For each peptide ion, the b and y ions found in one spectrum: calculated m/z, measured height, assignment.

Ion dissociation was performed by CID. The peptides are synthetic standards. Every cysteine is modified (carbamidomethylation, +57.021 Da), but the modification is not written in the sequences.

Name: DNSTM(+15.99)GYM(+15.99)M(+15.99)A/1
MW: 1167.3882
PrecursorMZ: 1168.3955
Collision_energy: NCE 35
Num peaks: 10
384.126 22 y(3)
547.189 10 y(4)
604.211 36 y(5)
751.246 66 y(6)
785.277 30 b(7)
852.294 62 y(7)
932.312 52 b(8)
939.326 100 y(8)
1053.369 20 y(9)
1079.348 48 b(9)

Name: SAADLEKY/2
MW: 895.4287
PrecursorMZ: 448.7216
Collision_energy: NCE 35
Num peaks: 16
159.076 30 b(2)
182.081 34 y(1)
230.114 12 b(3)
310.176 14 y(2)
345.140 14 b(4)
358.185 5 b(7)++
369.687 8 y(6)++
405.206 2 y(7)++
439.219 42 y(3)
458.225 8 b(5)
552.303 18 y(4)
587.267 23 b(6)
667.330 31 y(5)
715.362 46 b(7)
738.367 100 y(6)
809.404 1 y(7)

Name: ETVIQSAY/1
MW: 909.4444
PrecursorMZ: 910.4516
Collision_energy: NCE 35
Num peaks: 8
330.166 4 b(3)
443.250 9 b(4)
468.209 23 y(4)
571.309 21 b(5)
581.293 25 y(5)
658.341 19 b(6)
680.361 3 y(6)
729.378 100 b(7)

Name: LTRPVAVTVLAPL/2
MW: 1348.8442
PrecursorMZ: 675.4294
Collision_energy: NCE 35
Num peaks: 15
229.155 35 y(2)
300.192 5 y(3)
413.276 2 y(4)
469.295 2 b(9)++
512.344 6 y(5)
525.837 11 b(10)++
561.356 33 b(11)++
609.882 5 b(12)++
613.392 3 y(6)
638.398 1 b(6)
737.467 6 b(7)
838.515 2 b(8)
937.583 6 b(9)
1050.667 12 b(10)
1121.704 100 b(11)

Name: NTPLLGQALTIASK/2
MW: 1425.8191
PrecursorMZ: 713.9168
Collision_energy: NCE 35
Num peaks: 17
216.098 1 b(2)
305.182 3 y(3)
418.266 2 y(4)
519.314 4 y(5)
539.319 5 b(5)
606.372 100 y(12)++
632.398 2 y(6)
656.895 1 y(13)++
703.435 3 y(7)
831.493 3 y(8)
888.515 19 y(9)
908.520 2 b(9)
1001.599 5 y(10)
1009.568 1 b(10)
1122.652 2 b(11)
1193.689 1 b(12)
1211.736 10 y(12)

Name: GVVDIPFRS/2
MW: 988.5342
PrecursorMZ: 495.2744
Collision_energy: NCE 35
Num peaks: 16
157.097 3 b(2)
256.166 7 b(3)
262.151 1 y(2)
371.193 8 b(4)
409.219 4 y(3)
417.229 22 y(7)++
442.753 23 b(8)++
466.764 17 y(8)++
484.277 83 b(5)
506.272 100 y(4)
581.329 2 b(6)
619.356 9 y(5)
728.398 2 b(7)
734.383 22 y(6)
833.452 12 y(7)
884.499 2 b(8)

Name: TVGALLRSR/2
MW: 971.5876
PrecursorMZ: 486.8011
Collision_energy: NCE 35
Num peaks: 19
175.119 24 y(1)
201.123 38 b(2)
258.145 27 b(3)
262.151 27 y(2)
266.172 2 y(4)++
322.714 11 y(5)++
329.182 16 b(4)
358.232 16 y(6)++
386.743 100 y(7)++
418.252 20 y(3)
436.277 36 y(8)++
442.266 11 b(5)
531.336 29 y(4)
555.350 2 b(6)
644.420 31 y(5)
711.451 29 b(7)
715.457 7 y(6)
772.479 76 y(7)
798.483 33 b(8)

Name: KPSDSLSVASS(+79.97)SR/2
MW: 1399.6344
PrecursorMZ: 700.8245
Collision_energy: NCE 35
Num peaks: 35
226.155 49 b(2)
262.151 30 y(2)
313.187 7 b(3)
314.669 3 b(6)++
343.647 5 y(6)++
358.185 8 b(7)++
387.163 4 y(7)++
407.719 1 b(8)++
428.214 30 b(4)
429.149 10 y(3)
443.237 7 b(9)++
443.705 6 y(8)++
487.221 6 y(9)++
515.246 8 b(5)
516.181 9 y(4)
544.735 12 y(10)++
570.253 8 b(11)++
587.219 53 y(5)
588.251 23 y(11)++
613.769 7 b(12)++
628.330 31 b(6)
636.777 100 y(12)++
686.287 18 y(6)
715.362 5 b(7)
773.319 25 y(7)
814.430 39 b(8)
885.468 15 b(9)
886.403 10 y(8)
972.500 6 b(10)
973.435 31 y(9)
1088.462 6 y(10)
1139.498 4 b(11)
1175.494 71 y(11)
1226.530 5 b(12)
1272.547 7 y(12)

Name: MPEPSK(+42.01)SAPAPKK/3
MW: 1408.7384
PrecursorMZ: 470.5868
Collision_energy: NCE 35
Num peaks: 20
229.101 1 b(2)
270.679 10 y(5)++
306.197 2 y(6)++
356.670 3 b(6)++
358.143 3 b(3)
372.261 4 y(3)
400.186 6 b(7)++
435.705 3 b(8)++
443.298 2 y(4)
455.196 3 b(4)
526.809 13 y(10)++
540.350 49 y(5)
542.228 2 b(5)
591.330 4 y(11)++
611.388 2 y(6)
639.856 100 y(12)++
698.420 4 y(7)
712.333 5 b(6)
799.365 5 b(7)
870.403 4 b(8)

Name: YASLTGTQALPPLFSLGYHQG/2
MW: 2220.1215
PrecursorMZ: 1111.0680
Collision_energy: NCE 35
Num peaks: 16
561.242 2 y(5)
761.358 4 y(7)
822.399 1 b(8)
893.436 4 b(9)
908.426 5 y(8)
1006.520 18 b(10)
1009.523 1 b(19)++
1021.510 1 y(9)
1029.536 2 y(20)++
1215.616 100 y(11)
1313.710 2 b(13)
1328.700 7 y(12)
1399.737 4 y(13)
1460.778 2 b(14)
1628.843 1 y(15)
1685.865 1 y(16)

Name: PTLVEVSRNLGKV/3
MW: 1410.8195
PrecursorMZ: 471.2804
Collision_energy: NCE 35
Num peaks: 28
199.108 12 b(2)
246.181 4 y(2)
303.203 3 y(3)
312.192 5 b(3)
387.235 3 y(7)++
411.260 5 b(4)
416.287 3 y(4)
436.769 18 y(8)++
441.756 5 b(8)++
498.777 7 b(9)++
501.291 19 y(9)++
530.330 2 y(5)
540.303 7 b(5)
550.825 43 y(10)++
555.319 4 b(10)++
583.830 6 b(11)++
607.367 100 y(11)++
639.371 10 b(6)
647.878 12 b(12)++
657.891 90 y(12)++
686.431 2 y(6)
726.403 1 b(7)
773.463 3 y(7)
872.531 2 y(8)
996.547 2 b(9)
1001.574 2 y(9)
1109.631 2 b(10)
1166.653 2 b(11)

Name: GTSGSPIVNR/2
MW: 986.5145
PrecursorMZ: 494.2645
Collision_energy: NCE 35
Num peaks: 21
159.076 4 b(2)
175.119 22 y(1)
246.108 15 b(3)
289.162 11 y(2)
299.687 7 y(5)++
303.130 7 b(4)
343.203 22 y(6)++
371.714 52 y(7)++
388.230 11 y(3)
390.162 22 b(5)
415.230 37 y(8)++
465.754 44 y(9)++
487.215 11 b(6)
501.314 7 y(4)
598.367 100 y(5)
600.299 11 b(7)
685.399 11 y(6)
699.367 7 b(8)
742.421 22 y(7)
813.410 7 b(9)
829.453 11 y(8)

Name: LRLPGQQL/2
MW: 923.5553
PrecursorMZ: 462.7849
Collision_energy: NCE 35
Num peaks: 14
260.160 8 y(2)
270.192 11 b(2)
333.208 8 b(6)++
383.277 38 b(3)
388.219 15 y(3)
397.238 100 b(7)++
406.243 2 y(7)++
445.241 7 y(4)
480.329 1 b(4)
537.351 2 b(5)
542.293 24 y(5)
655.377 14 y(6)
665.409 25 b(6)
793.468 9 b(7)

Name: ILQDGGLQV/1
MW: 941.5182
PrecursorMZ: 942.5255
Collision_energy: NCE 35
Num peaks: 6
355.234 1 b(3)
359.229 2 y(3)
470.261 3 b(4)
584.304 60 b(6)
697.388 89 b(7)
825.446 100 b(8)